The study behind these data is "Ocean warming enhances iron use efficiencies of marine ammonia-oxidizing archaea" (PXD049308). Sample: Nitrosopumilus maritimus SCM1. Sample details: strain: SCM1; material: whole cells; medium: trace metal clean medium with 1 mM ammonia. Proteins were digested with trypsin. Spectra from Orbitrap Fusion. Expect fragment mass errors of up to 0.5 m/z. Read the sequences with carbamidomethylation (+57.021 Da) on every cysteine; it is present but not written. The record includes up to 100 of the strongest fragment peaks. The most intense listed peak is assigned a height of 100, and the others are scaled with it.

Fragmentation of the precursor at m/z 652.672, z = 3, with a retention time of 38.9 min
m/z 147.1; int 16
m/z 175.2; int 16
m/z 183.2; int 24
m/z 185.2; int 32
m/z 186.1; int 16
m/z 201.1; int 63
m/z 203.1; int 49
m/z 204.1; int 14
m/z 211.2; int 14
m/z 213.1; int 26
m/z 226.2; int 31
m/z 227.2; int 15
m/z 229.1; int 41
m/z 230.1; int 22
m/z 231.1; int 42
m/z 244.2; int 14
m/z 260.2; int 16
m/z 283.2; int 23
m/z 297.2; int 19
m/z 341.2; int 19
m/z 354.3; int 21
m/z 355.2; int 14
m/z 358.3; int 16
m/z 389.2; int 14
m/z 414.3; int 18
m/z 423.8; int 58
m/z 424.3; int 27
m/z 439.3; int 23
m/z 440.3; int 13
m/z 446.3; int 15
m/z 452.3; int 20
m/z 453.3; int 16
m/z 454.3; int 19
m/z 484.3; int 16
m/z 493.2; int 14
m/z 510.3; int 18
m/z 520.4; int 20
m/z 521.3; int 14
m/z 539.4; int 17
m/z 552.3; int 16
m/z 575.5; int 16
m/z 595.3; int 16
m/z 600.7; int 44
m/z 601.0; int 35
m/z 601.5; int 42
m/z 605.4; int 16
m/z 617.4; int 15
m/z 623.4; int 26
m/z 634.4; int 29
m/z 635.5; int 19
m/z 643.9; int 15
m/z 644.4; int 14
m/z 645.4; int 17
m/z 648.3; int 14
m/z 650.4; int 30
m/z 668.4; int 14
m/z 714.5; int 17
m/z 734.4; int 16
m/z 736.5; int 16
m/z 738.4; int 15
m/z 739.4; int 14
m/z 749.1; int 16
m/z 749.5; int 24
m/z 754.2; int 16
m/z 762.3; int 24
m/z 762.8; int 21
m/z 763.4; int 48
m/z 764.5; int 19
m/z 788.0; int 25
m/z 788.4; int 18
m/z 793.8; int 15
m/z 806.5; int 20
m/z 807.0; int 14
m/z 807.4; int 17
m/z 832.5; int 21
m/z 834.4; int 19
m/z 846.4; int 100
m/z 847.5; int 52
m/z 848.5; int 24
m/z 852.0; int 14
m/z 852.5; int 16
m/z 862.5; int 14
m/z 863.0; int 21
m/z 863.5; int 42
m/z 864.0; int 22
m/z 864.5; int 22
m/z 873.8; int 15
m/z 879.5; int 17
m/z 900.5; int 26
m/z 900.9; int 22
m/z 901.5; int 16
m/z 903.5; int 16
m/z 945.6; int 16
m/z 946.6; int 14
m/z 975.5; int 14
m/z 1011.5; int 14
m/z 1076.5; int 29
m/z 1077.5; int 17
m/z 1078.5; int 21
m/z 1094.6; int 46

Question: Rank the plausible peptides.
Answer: AGTPLVEIVTEPDFENPK (99%)

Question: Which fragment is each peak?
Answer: 147.1 y(1), 226.2 y(2)-18, 244.2 y(2), 358.3 y(3), 423.8 y(7)^2, 539.4 b(6), 634.4 y(5), 650.4 b(7)-18, 668.4 b(7), 749.5 y(6), 763.4 b(8)-18, 764.5 b(8)-18 iso1, 846.4 y(7), 847.5 y(7) iso1, 864.0 y(15)^2, 975.5 y(8), 1076.5 y(9), 1077.5 y(9) iso1